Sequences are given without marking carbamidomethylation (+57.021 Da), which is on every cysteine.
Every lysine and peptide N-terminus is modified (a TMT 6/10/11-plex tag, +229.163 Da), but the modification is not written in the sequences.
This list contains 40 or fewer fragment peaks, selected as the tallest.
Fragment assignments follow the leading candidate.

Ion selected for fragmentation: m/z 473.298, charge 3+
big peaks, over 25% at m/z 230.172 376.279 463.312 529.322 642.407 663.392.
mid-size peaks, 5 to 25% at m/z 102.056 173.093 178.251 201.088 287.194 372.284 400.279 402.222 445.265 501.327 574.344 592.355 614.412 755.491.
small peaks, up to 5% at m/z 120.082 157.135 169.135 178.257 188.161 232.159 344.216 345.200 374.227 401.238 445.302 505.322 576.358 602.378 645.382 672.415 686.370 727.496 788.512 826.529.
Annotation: 529.322 [b3], 642.407 [b4], 463.312 [y2], 230.172 [cleaved tag], 663.392 [y4], 376.279 [y1], 592.355 [y3], 501.327 [a3], 400.279 [b2], 614.412 [a4], 755.491 [b5], 287.194 [b1], 173.093 [internal AE-CO], 372.284 [a2], 102.056 [immonium E], 574.344 [y3-H2O], 201.088 [internal AE], 445.302 [y2-H2O], 645.382 [y4-H2O], 826.529 [b6], 232.159 [y2++], 727.496 [a5]
Possible sequences:
  GLEIIAESK (0.99)
Modified residues: only the fixed ones
Formula: C58[13C]8H114N12[15N]2O19
Cleavages seen: 8 of 8
Source protein: Glycosyl transferase family 2 (Dhaf_4188, B8FTV3)
Residues whose order the peaks leave open: none

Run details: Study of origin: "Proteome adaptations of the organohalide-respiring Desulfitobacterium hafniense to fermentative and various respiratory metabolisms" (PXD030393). Biological source: Desulfitobacterium hafniense DCB-2. Sample conditions: strain: DCB-2; material: cells; extract: OFF-Gel peptide fraction; fraction: 02. Protease used: trypsin. The peptide ions were fragmented by HCD; the mass spectrometer was Orbitrap Fusion Lumos.